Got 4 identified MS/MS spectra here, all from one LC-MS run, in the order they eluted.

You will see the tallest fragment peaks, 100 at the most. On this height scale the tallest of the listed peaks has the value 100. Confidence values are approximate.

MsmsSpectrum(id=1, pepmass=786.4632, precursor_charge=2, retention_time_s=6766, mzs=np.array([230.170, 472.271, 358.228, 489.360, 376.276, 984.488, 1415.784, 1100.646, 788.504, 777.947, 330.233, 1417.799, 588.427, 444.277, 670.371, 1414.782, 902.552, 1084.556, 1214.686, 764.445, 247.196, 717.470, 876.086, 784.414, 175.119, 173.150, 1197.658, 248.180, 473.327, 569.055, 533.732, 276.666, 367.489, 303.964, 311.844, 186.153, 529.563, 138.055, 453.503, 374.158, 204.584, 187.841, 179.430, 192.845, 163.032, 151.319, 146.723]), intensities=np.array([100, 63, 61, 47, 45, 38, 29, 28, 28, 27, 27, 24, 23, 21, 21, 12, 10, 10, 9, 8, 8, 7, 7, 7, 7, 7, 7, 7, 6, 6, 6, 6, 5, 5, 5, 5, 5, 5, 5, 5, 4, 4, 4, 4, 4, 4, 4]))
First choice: [+229.1629]-QNPTNAEVLK[+229.1629] (99%)
Formula: C63[13C]8H120N16[15N]2O21 | Monoisotopic mass: 1570.9085 Da | Precursor mass error: +2.2 ppm | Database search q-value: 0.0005
What each peak is: 376.276 is y(1), 489.360 is y(2), 588.427 is y(3), 717.470 is y(4), 788.504 is y(5), 902.552 is y(6), 1100.646 is y(8), 1214.686 is y(9), 358.228 is b(1), 472.271 is b(2), 670.371 is b(4), 784.414 is b(5), 984.488 is b(7), 1197.658 is y(9)-NH3, 330.233 is a(1), 444.277 is a(2), 777.947 is prec-NH3(2+), 230.170 is cleaved tag

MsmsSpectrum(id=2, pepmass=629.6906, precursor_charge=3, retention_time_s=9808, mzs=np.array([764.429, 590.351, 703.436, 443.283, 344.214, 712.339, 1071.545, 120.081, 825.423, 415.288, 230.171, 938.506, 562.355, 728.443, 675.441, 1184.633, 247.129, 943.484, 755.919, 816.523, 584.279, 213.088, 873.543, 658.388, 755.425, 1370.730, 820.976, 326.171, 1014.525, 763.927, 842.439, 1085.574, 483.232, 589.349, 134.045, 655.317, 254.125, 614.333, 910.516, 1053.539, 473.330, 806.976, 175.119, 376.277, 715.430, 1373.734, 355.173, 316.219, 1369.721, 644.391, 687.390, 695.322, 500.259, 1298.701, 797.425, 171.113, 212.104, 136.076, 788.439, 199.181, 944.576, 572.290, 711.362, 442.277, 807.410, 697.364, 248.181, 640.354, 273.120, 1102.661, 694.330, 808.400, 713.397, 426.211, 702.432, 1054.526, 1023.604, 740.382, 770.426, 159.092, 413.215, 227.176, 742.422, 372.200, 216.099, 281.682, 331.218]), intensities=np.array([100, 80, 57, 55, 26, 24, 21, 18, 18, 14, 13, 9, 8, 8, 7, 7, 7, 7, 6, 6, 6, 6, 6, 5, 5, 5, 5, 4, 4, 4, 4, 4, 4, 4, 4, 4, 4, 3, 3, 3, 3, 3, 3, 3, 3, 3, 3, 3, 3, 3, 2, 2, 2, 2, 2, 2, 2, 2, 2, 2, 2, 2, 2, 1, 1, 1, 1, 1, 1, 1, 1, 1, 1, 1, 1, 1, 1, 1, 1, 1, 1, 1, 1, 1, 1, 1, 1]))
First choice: [+229.1629]-NVFIIGATNRPDIID (99%)
Formula: C82[13C]4H140N21[15N]O25 | Monoisotopic mass: 1886.0465 Da | Precursor mass error: +1.9 ppm | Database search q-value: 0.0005
What each peak is: 134.045 is y(1), 247.129 is y(2), 572.290 is y(5), 842.439 is y(7), 943.484 is y(8), 1014.525 is y(9), 1071.545 is y(10), 1184.633 is y(11), 344.214 is b(1), 443.283 is b(2), 590.351 is b(3), 703.436 is b(4), 816.523 is b(5), 873.543 is b(6), 944.576 is b(7), 658.388 is b(10)(2+), 764.429 is b(12)(2+), 820.976 is b(13)(2+), 711.362 is y(6)-NH3, 1053.539 is y(10)-H2O, 1054.526 is y(10)-NH3, 640.354 is y(12)-H2O(2+), 755.425 is b(12)-H2O(2+), 755.919 is b(12)-NH3(2+), 316.219 is a(1), 415.288 is a(2), 562.355 is a(3), 675.441 is a(4), 171.113 is IG internal, 199.181 is II-CO internal, 213.088 is PD internal, 216.099 is TN internal, 227.176 is II internal, 326.171 is PDI internal, 372.200 is TNR internal, 483.232 is NRPD internal, 120.081 is Imm-F, 230.171 is cleaved tag

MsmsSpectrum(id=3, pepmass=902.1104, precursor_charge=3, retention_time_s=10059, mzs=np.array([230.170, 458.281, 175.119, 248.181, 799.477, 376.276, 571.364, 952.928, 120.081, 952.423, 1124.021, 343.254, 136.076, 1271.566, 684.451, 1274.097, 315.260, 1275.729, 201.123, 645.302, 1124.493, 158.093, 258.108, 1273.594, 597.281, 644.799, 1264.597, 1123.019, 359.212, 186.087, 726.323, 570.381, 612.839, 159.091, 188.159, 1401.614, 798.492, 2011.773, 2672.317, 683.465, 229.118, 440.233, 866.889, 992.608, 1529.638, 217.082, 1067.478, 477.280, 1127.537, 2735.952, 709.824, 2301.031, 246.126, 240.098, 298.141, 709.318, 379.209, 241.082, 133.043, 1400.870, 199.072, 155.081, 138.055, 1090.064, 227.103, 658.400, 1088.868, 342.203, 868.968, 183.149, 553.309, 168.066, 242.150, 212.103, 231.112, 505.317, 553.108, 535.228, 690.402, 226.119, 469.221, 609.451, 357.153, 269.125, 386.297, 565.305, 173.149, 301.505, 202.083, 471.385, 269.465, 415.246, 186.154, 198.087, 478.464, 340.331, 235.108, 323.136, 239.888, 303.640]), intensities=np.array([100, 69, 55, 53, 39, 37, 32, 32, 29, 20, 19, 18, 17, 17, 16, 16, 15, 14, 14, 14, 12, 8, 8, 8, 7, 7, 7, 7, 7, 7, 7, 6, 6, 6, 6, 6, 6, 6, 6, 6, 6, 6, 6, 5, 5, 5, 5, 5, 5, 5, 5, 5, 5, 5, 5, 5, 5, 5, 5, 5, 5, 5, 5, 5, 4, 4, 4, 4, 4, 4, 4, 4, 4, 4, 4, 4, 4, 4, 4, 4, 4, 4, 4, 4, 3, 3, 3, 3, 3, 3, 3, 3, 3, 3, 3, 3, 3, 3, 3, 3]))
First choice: [+229.1629]-LDILDTAGQEEFGAMREQYMR via the M+2 peak (99%)
Formula: C113[13C]4H185N30[15N]O38S2 | Monoisotopic mass: 2701.3043 Da | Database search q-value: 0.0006
What each peak is: 175.119 is y(1), 469.221 is y(3), 597.281 is y(4), 726.323 is y(5), 644.799 is y(10)(2+), 709.318 is y(11)(2+), 952.423 is y(16)(2+), 1123.019 is y(19)(2+), 343.254 is b(1), 458.281 is b(2), 571.364 is b(3), 684.451 is b(4), 799.477 is b(5), 1264.597 is b(20)(2+), 158.093 is y(1)-NH3, 1067.478 is y(8)-NH3, 1124.493 is y(9)-NH3, 1271.566 is y(10)-NH3, 1529.638 is y(12)-NH3, 315.260 is a(1), 342.203 is DIL internal, 120.081 is Imm-F, 136.076 is Imm-Y, 230.170 is cleaved tag, 645.302 is y(10)(2+) M+1, 709.824 is y(11)(2+) M+1, 952.928 is y(16)(2+) M+1

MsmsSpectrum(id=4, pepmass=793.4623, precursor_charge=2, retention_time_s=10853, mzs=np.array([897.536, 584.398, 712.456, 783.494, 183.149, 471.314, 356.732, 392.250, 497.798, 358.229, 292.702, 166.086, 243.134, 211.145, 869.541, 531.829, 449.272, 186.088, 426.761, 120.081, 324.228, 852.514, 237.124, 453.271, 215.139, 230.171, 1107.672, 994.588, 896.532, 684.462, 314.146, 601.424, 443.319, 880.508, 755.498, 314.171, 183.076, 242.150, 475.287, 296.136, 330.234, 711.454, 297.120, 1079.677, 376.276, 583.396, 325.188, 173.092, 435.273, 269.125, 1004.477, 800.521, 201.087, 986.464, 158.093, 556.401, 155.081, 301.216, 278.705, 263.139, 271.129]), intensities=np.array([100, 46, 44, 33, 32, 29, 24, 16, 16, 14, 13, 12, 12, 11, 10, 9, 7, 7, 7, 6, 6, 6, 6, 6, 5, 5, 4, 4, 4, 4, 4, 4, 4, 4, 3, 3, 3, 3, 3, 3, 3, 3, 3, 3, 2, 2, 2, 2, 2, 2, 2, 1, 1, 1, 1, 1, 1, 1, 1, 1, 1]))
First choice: [+229.1629]-QLLQANPILEAF (85%); [+229.1629]-QIIQANPLLEAF (10%)
Mass alone cannot separate the I and L versions.
Formula: C71[13C]4H121N16[15N]O20 | Monoisotopic mass: 1584.9078 Da | Precursor mass error: +1.4 ppm | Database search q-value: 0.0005
What each peak is under the best match: 166.086 is y(1), 237.124 is y(2), 358.229 is b(1), 471.314 is b(2), 584.398 is b(3), 712.456 is b(4), 783.494 is b(5), 897.536 is b(6), 994.588 is b(7), 1107.672 is b(8), 880.508 is b(6)-NH3, 330.234 is a(1), 443.319 is a(2), 556.401 is a(3), 684.462 is a(4), 755.498 is a(5), 869.541 is a(6), 1079.677 is a(8), 158.093 is AN-CO internal, 173.092 is EA-CO internal, 183.076 is EA-H2O internal, 183.149 is PI-CO internal, 186.088 is AN internal, 201.087 is EA internal, 211.145 is PI internal, 215.139 is LE-CO internal, 242.150 is LQ internal, 243.134 is LE internal, 314.146 is QAN internal, 314.171 is LEA internal, 324.228 is PIL internal, 325.188 is NPI internal, 453.271 is PILE internal, 120.081 is Imm-F, 230.171 is cleaved tag

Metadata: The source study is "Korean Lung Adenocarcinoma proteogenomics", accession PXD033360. Species: Homo sapiens. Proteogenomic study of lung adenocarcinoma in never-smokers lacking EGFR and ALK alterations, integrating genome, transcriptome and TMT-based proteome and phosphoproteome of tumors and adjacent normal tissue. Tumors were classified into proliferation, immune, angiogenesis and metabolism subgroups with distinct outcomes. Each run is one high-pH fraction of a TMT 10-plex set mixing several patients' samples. Experimental condition: material: lung tissue; clinical group: never-smoker lung adenocarcinoma without EGFR or ALK alteration; extract: tryptic peptides, high-pH reversed-phase fraction, global proteome; fraction: 11. Enzymatic digestion was performed using trypsin. The instrument in this experiment was Q Exactive; ions were fragmented by HCD.